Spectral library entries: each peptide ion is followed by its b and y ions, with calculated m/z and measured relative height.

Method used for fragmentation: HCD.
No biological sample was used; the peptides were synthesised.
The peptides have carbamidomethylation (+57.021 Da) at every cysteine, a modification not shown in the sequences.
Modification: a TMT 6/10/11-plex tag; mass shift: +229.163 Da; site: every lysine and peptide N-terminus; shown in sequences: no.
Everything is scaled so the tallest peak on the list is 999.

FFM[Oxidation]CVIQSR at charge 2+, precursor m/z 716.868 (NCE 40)
175.119	729	y1
262.151	230	y2
377.239	999	b1
390.210	180	y3
503.294	180	y4
524.307	490	b2
602.362	310	y5
671.342	140	b3
762.393	280	y6
831.373	140	b4
930.442	60	b5
1043.526	20	b6

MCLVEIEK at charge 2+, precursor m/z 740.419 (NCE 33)
361.211	579	b1
376.276	729	y1
505.318	519	y2
521.241	629	b2
618.402	559	y3
634.325	709	b3
733.394	749	b4
747.445	829	y4
846.513	569	y5
862.436	999	b5
959.597	270	y6
975.520	420	b6
1104.563	430	b7
1119.628	609	y7

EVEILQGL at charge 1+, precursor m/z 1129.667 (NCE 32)
317.182	10	y3
359.213	250	b1
458.281	210	b2
587.324	999	b3
700.408	719	b4
813.492	470	b5
941.551	230	b6
998.572	70	b7

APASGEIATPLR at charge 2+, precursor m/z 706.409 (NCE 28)
175.119	170	y1
301.207	999	b1
385.256	70	y3
398.260	20	b2
428.748	20	y8++
486.303	30	y4
556.309	80	y11++
557.341	30	y5
613.351	10	b5
670.425	110	y6
742.393	140	b6
855.477	30	b7
856.489	40	y8
926.514	40	b8
943.521	40	y9
1014.558	20	y10
1027.562	80	b9
1111.611	420	y11
1237.699	30	b11

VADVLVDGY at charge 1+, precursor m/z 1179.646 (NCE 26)
329.239	90	b1
400.276	80	b2
515.303	380	b3
614.371	380	b4
727.455	599	b5
826.524	619	b6
941.551	999	b7
998.572	160	b8

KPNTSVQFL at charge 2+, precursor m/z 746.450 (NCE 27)
132.102	20	y1
279.170	60	y2
407.229	40	y3
450.289	30	b4++
493.805	80	b5++
543.340	220	b6++
587.428	140	b1
607.369	999	b7++
680.903	609	b8++
905.473	50	y8
986.604	20	b5
1085.672	70	b6
1213.730	30	b7

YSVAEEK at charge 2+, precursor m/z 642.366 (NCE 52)
376.276	420	y1
393.234	809	b1
480.266	999	b2
505.318	210	y2
579.334	340	b3
634.361	100	y3
650.371	230	b4
705.398	80	y4
779.414	90	b5